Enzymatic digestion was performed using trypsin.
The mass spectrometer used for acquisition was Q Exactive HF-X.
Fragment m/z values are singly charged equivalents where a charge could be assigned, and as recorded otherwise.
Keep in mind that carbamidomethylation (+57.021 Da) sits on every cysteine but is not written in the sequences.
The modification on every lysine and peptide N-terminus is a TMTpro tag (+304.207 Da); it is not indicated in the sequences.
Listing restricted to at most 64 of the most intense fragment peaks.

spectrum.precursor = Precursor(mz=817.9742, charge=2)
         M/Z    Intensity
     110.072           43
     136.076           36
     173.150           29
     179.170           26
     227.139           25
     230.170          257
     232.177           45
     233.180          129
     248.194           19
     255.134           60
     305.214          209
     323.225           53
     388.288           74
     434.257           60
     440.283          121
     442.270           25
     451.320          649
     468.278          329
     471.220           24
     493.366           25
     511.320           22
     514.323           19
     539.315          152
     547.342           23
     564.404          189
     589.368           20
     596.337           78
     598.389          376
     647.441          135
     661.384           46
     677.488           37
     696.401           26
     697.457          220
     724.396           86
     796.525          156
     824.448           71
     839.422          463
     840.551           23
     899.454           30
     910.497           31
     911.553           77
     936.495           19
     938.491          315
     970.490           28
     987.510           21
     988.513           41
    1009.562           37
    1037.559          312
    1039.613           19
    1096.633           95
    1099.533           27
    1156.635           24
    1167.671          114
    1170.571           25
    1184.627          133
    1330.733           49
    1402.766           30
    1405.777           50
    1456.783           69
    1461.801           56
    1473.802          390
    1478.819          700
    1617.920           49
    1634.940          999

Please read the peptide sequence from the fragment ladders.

The 2+ precursor at m/z 817.9742 corresponds to a neutral mass of 1633.934 Da.

y series (read from the C-terminus; start 19.018, water plus a proton):
y1 451.320: +432.302 = K(+304.21)
y2 598.389: +147.069 = F
y3 697.457: +99.068 = V
y4 796.525: +99.068 = V
y5 911.553: +115.028 = D
y6 1039.613: +128.060 = Q
y7 1096.633: +57.020 = G
y8 1167.671: +71.038 = A
MH+ - last y ion: 467.27 = Y with the terminal +304.21

b ions: N-terminus first, starting mass one proton (1.007):
b1 468.278: +467.271 = Y with the terminal +304.21
b2 539.315: +71.037 = A
b3 596.337: +57.022 = G
b4 724.396: +128.059 = Q
b5 839.422: +115.026 = D
b6 938.491: +99.069 = V
b7 1037.559: +99.068 = V
b8 1184.627: +147.068 = F
Remainder from the last b ion to MH+ minus water: 432.30 = K(+304.21)

Calculated mass 1633.932 Da; matched peptide YAGQDVVFK.

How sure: 0.99
Peak labels:
136.076	imm(Y)
305.214	whole tag
440.283	a1+
451.320	y1+
468.278	b1+
511.320	a2+
539.315	b2+
596.337	b3+
598.389	y2+
696.401	a4+
697.457	y3+
724.396	b4+
796.525	y4+
839.422	b5+
910.497	a6+
911.553	y5+
938.491	b6+
1009.562	a7+
1037.559	b7+
1039.613	y6+
1096.633	y7+
1156.635	a8+
1167.671	y8+
1184.627	b8+
1634.940	precursor+